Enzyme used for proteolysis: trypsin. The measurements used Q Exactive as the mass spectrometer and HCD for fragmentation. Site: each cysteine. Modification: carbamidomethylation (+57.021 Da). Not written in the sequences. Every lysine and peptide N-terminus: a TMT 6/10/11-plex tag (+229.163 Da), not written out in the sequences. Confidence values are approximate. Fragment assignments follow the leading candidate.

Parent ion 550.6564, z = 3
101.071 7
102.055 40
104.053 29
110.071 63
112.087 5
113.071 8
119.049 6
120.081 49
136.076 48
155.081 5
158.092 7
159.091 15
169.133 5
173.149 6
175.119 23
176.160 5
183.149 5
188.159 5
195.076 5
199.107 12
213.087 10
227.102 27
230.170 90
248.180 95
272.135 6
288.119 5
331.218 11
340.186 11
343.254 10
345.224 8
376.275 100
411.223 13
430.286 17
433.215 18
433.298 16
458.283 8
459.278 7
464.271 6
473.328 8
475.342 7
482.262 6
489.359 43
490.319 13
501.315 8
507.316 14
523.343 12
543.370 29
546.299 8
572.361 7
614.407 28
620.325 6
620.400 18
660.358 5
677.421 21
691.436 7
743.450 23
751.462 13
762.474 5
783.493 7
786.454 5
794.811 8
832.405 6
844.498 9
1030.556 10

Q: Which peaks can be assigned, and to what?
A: 376.28 [y1] | 489.36 [y2] | 620.40 [y3] | 677.42 [y4] | 331.22 [b1] | 430.29 [b2] | 543.37 [b3] | 614.41 [b4] | 743.45 [b5] | 844.50 [b6] | 1030.56 [b8] | 288.12 [int TEG] | 102.06 [imm. E] | 104.05 [imm. M] | 230.17 [tag ion]

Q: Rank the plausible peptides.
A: TVLAETEGMLK (high, 99%)